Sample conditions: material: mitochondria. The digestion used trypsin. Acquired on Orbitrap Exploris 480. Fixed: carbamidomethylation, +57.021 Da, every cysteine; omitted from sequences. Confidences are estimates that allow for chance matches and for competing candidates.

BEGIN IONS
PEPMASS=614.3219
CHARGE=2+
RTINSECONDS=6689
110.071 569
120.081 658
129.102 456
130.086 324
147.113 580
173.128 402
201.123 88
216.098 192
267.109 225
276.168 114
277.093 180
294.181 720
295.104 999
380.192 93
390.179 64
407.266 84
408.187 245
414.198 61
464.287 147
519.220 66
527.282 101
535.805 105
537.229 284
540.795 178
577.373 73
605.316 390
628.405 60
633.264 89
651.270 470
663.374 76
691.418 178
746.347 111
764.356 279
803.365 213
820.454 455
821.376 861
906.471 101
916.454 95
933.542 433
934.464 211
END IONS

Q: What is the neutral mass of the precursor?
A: In daltons, 1226.629, from (m/z − 1.00728) × 2.

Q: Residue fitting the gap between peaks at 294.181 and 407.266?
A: Here the gap is 113.085, a match for leucine or isoleucine (L/I) with its residue mass of 113.084.

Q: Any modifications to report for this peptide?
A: Yes, the peptide has formylation on the N-terminus.

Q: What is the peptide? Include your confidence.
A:
* [Formyl]-EHLENLGIFK 90%

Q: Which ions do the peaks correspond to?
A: y1 = 147.113; y2 = 294.181; y3 = 407.266; y4 = 464.287; y5 = 577.373; y6 = 691.418; y7 = 820.454; y8 = 933.542; y9++ = 535.805; b2 = 295.104; b3 = 408.187; b4 = 537.229; b5 = 651.270; b6 = 764.356; b7 = 821.376; b8 = 934.464; y1-H2O = 129.102; y1-NH3 = 130.086; y2-H2O = 276.168; b2-H2O = 277.093; b3-H2O = 390.179; b4-H2O = 519.220; b5-H2O = 633.264; b6-H2O = 746.347; b7-H2O = 803.365; b8-H2O = 916.454; a2 = 267.109; a3 = 380.192; a8 = 906.471; parent-H2O++ = 605.316; internal ENLG = 414.198; imm H = 110.071; imm F = 120.081

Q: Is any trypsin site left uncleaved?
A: No.

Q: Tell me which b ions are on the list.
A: b2, b3, b4, b5, b6, b7 and b8.